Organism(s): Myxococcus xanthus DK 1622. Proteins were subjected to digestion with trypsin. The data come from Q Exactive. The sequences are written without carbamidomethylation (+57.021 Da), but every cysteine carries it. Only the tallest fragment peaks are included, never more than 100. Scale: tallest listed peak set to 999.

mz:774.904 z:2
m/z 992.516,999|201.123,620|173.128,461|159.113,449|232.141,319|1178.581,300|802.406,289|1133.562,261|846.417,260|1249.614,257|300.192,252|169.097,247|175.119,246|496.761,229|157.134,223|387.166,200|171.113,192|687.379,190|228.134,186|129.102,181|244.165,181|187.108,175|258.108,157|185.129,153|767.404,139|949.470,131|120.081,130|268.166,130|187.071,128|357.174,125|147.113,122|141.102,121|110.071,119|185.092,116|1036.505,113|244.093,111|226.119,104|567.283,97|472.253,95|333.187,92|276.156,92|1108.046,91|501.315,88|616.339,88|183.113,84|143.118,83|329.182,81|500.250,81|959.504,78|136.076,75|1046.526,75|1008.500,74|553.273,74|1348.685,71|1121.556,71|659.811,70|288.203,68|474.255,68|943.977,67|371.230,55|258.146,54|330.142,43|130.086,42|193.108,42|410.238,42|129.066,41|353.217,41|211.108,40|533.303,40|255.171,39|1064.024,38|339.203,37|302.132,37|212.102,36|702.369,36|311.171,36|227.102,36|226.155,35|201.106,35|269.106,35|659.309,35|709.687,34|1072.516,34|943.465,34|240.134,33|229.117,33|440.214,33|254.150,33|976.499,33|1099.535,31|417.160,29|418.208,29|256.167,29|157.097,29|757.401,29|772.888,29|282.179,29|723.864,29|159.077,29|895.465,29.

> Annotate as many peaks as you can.
ion	m/z
y9	992.52
b2	201.12
a2	173.13
y11	1178.58
y12	1249.61
b3	300.19
y1	175.12
y9^2	496.76
int VAG	228.13
int AGE	258.11
y7	767.40
immonium F	120.08
int VAGE	357.17
y3	333.19
b2-H2O	183.11
y13	1348.69
y10	1121.56
b4	371.23
int VSA	258.15
b5-H2O	410.24
b4-H2O	353.22
y5	533.30
int VSA-H2O	240.13
b11-H2O	1099.54
b3-H2O	282.18
y8	895.47

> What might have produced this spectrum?
1. SIVAGEPQSFTVSAR - secure

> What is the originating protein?
Bacterial Ig-like domain (Group 1)/fibronectin type III domain protein (MXAN_5837, Q1D049), residues 982 to 996.

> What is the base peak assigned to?
m/z 992.516: y9, the last 9 residues (PQSFTVSAR), charge 1+.

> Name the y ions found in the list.
y1, y3, y5, y7, y8, y9, y10, y11, y12 and y13.